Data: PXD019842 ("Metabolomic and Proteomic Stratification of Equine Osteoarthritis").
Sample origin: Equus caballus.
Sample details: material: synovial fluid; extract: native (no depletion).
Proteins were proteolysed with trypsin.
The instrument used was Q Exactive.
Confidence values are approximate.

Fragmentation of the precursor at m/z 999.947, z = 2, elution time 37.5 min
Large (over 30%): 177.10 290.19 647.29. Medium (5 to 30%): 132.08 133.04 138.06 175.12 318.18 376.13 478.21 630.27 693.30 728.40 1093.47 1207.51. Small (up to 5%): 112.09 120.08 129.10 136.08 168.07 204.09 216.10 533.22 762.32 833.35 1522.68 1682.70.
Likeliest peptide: [Carbamidomethyl]-FLC[Carbamidomethyl]TGGVNPYADPNTC[Carbamidomethyl]R
Assignment confidence: 75%
Identified fragments: 647.29 (y5); 177.10 (a1); 290.19 (a2); 318.18 (b2); 1093.47 (y9); 175.12 (y1); 1207.51 (y10); 630.27 (y5-NH3); 133.04 (imm(C(cam))); 478.21 (b3); 376.13 (int(NTC[Carbamidomethyl])); 693.30 (b6); 833.35 (y7); 120.08 (imm(F)); 216.10 (int(NT)); 136.08 (imm(Y)); 762.32 (y6); 533.22 (y4-NH3); 112.09 (imm(R-NH3))